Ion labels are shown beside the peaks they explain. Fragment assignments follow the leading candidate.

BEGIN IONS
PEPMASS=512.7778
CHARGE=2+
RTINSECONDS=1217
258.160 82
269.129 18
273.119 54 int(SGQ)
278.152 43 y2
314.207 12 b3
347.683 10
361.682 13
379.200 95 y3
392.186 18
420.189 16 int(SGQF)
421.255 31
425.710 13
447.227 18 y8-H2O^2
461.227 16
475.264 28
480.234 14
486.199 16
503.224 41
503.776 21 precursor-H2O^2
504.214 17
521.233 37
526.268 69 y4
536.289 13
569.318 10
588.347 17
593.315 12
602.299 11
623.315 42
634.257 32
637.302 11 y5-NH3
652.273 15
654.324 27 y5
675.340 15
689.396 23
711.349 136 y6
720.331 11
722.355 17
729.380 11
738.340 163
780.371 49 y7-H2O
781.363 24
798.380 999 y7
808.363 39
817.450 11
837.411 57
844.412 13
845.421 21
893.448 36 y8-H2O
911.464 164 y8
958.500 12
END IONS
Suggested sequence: LLSGQFTMK
ID confidence: 0.99
Other contenders: n/a
Molecular formula: C46H77N11O13S
Calculated monoisotopic mass: 1023.5423 Da
Intensity explained: 65%
Cleavages seen: 7 of 8
Source protein: Signal recognition particle protein (ffh, A0AAE6G2Y4)
Residues: 332-340
Organism: Myxococcus xanthus
Observed mass: 1023.541 Da
Probable second peptide in the scan: WVDSDFVR [z=2] - y3 421.26, y5 623.32, y6 738.34, y7 837.41

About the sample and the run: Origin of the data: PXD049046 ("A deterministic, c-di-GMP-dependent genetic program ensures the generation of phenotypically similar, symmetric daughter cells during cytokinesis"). The material is from Myxococcus xanthus. The sample: material: cells; treatment: biotin 100 µM and cephalexin 35 µg/ml; time: 4 h; medium: 1% CTT liquid medium; extract: streptavidin enrichment of biotinylated proteins, on-bead tryptic digest. Digest: trypsin. Fragmentation: HCD; instrument: Orbitrap Exploris 480.